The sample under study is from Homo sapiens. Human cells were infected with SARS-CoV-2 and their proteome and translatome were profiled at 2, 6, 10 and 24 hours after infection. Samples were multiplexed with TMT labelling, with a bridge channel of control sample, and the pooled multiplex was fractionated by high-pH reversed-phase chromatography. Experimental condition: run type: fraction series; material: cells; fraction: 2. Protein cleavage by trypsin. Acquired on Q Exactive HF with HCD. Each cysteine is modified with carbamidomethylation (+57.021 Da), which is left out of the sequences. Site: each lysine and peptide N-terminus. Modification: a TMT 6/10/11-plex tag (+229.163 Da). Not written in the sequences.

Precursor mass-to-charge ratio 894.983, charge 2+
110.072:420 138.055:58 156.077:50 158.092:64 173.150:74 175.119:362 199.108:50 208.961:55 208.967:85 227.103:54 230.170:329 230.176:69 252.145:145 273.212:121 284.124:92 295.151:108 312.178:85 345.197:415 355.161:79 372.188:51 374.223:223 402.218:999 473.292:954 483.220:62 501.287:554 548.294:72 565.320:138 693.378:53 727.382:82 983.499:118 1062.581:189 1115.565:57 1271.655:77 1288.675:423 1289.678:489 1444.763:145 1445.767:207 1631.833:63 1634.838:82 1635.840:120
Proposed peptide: DGVPEGAQLQGPVHR
Assignment confidence: 0.99
Competing matches: none found
Modifications: only the fixed ones; Chemical formula: C74[13C]4H126N23[15N]O24; Monoisotopic mass: 1787.9481 Da; Intensity explained: 87%; From protein: Y-box-binding protein 3 (YBX3, P16989); Location: 269-283; Organism: Homo sapiens; Observed mass: 1787.951 Da
Ion assignments:
175.12	y1
312.18	y2
565.32	y5
693.38	y6
1062.58	y10
1288.68	y12
1444.76	y14
345.20	b1
402.22	b2
501.29	b3
727.38	b5
983.50	b8
158.09	y1-NH3
295.15	y2-NH3
548.29	y5-NH3
1271.66	y12-NH3
374.22	a2
473.29	a3
199.11	int PE-CO
227.10	int PE
284.12	int PEG
355.16	int PEGA
483.22	int PEGAQ
110.07	immonium H
230.17	whole tag
1289.68	y12 isotope
1445.77	y14 isotope